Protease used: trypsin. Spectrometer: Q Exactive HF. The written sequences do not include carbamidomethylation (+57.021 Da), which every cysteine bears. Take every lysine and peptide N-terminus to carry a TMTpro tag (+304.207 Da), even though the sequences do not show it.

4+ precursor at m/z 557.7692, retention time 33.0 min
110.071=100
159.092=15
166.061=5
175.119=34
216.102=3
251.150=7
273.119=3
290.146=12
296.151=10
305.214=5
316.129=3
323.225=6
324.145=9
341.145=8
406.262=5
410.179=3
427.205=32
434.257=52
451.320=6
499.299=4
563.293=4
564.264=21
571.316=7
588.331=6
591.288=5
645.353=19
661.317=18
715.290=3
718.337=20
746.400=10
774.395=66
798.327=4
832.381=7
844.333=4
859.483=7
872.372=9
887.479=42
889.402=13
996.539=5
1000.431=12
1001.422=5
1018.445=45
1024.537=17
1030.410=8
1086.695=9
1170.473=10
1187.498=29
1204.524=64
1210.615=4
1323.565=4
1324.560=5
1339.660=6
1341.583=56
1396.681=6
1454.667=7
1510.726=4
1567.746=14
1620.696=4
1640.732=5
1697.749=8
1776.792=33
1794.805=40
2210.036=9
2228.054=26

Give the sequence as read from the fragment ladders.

The precursor ion (m/z 557.7692, charge 4+) has a neutral mass of 2227.048 Da.

y ions, from the C-terminus, starting at water plus a proton (19.018):
y1 175.119: +156.101 = R
y2 290.146: +115.027 = D
y3 427.205: +137.059 = H
y4 564.264: +137.059 = H
y5 661.317: +97.053 = P
y6 718.337: +57.020 = G
y7 832.381: +114.044 = N
y8 889.402: +57.021 = G
y9 1018.445: +129.043 = E
y10 1204.524: +186.079 = W
y11 1341.583: +137.059 = H
y12 1454.667: +113.084 = L/I
y? 1640.732: +186.065 = a mass that would fit W, or A + D, or E + G
y? 1697.749: +57.017 = G
y? 1794.805: +97.056 = P
Subtract the last y ion from the whole peptide (MH+): 433.25 = E with the terminal +304.21

b series, read from the N-terminus, starting from a proton (1.007):
b1 434.257: +433.250 = E with the terminal +304.21
b3 588.331: +154.074 = a mass that would fit G + P
b4 645.353: +57.022 = G
b5 774.395: +129.042 = E
b6 887.479: +113.084 = L/I
b7 1024.537: +137.058 = H
b8 1210.615: +186.078 = W
b9 1339.660: +129.045 = E
b10 1396.681: +57.021 = G
b11 1510.726: +114.045 = N
b12 1567.746: +57.020 = G

The peptide assignment is EPGGELHWEGNGPHHDR, for which the calculated mass is 2227.048 Da. The mass differences alone cannot distinguish L from I.

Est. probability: 0.99
Peak identities: imm H = 110.071, imm W = 159.092, y1 = 175.119, internal-LH = 251.150, y2-NH3 = 273.119, y2 = 290.146, internal-HW-CO = 296.151, cleaved tag = 305.214, internal-WE = 316.129, internal-HW = 324.145, internal-PGGE = 341.145, a1 = 406.262, y3-NH3 = 410.179, y3 = 427.205, b1 = 434.257, y4 = 564.264, b3 = 588.331, internal-PGGELH = 591.288, b4 = 645.353, y5 = 661.317, y6 = 718.337, a5 = 746.400, b5 = 774.395, y7 = 832.381, a6 = 859.483, y8-NH3 = 872.372, b6 = 887.479, y8 = 889.402, a7 = 996.539, y9-H2O = 1000.431, y9-NH3 = 1001.422, y9 = 1018.445, b7 = 1024.537, y10-NH3 = 1187.498, y10 = 1204.524, b8 = 1210.615, y11-H2O = 1323.565, y11-NH3 = 1324.560, b9 = 1339.660, y11 = 1341.583, b10 = 1396.681, y12 = 1454.667, b11 = 1510.726, b12 = 1567.746, y14 = 1640.732, y15 = 1697.749, y16-H2O = 1776.792, y16 = 1794.805, prec = 2228.054